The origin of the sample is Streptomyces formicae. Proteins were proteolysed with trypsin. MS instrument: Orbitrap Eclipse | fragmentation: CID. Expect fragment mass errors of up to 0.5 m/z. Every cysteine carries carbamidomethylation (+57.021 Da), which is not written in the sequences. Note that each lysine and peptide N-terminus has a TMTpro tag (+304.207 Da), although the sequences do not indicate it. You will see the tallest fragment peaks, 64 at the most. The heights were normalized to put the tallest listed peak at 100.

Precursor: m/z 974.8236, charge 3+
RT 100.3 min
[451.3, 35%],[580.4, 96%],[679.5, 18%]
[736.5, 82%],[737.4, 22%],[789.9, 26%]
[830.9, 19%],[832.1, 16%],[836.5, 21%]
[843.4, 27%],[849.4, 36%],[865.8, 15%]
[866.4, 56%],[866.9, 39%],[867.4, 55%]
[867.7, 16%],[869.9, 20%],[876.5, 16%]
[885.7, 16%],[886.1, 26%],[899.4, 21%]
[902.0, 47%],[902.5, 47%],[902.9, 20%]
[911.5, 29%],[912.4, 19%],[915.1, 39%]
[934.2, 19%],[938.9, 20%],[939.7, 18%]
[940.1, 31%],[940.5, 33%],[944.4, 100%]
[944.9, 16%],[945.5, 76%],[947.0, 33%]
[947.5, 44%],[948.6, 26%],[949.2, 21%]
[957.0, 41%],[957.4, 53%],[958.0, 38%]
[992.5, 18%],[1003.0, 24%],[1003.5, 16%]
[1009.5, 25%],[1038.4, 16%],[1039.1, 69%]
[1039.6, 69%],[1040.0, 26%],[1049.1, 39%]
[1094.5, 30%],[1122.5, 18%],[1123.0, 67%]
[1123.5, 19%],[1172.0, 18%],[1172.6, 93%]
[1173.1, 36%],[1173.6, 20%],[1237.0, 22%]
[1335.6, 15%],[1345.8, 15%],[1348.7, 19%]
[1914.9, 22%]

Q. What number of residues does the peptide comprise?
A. 19 residues long.

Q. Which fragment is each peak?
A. 451.3 = y_1 +K, 580.4 = y_2 +E, 679.5 = y_3 +V, 736.5 = y_4 +G, 849.4 = y_5 +L, 1009.5 = y_6 +C, 1172.6 = y_7 +Y, 843.4 = b_4, 944.4 = b_5 +T, 1335.6 = b_8 +PFF, 789.9 = b_10++ +NE, 957.4 = b_13++ +TAY, 1094.5 = b_15++ +CL, 1122.5 = b_16++ +G, 1172.0 = b_17++ +V, 1237.0 = b_18++ +E, 992.5 = y_6-NH3, 866.9 = b_12-H2O++

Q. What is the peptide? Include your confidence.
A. M[+15.9949]DYLTPFFNETAYCLGVEK, probability 99%

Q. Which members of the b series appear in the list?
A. b4, b5, b8, b10, b13, b15, b16, b17 and b18.

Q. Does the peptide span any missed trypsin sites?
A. Count: 0.

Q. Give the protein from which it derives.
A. NADH-quinone oxidoreductase subunit D (nuoD, A0A291QDT1), residues 102 to 120.

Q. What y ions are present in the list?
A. y1, y2, y3, y4, y5, y6 and y7.